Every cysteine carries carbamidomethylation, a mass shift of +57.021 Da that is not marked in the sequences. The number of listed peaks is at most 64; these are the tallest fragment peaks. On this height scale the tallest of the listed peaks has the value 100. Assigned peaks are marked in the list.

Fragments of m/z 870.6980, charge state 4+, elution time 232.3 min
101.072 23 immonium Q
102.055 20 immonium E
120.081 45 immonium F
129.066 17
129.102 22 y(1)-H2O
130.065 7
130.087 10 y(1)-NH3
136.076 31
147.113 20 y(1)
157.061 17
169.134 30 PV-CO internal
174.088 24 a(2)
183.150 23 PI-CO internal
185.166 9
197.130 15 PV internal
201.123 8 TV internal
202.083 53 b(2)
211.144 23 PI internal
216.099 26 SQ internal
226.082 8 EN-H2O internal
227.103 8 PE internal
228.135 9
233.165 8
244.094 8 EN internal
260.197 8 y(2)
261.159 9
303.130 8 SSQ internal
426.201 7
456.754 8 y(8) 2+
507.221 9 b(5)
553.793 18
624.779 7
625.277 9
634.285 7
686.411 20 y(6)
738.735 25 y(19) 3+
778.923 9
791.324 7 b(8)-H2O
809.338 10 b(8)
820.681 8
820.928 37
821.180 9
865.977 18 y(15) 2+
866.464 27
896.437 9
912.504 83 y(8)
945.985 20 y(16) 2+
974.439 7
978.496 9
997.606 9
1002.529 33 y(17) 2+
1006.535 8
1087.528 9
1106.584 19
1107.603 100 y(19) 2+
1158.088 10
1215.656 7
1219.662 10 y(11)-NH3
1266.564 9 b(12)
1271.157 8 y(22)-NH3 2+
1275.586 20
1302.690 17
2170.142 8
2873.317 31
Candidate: NSGTFSSQIENTPILCPFHLQPVPEPETVLK
Chance of being right: 0.90
Elemental formula: C156H243N39O49S
Error: +5.4 ppm
Cleavages seen: 11 of 30
Source protein: Iron-responsive element-binding protein 2 (IREB2, P48200)
Position in protein: 186-216
Organism: Homo sapiens
Measured neutral mass: 3478.763 Da
Order not fixed by the main ion series: N1-S2, G3-F5, S6-Q8, I9-T12, P13-I14, P17-V23, P24-E25, P26-V29

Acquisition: Source species: Homo sapiens. Recorded for this sample: material: cell line; strain: IGROV1. The digest was prepared with trypsin. Spectra were acquired by HCD fragmentation.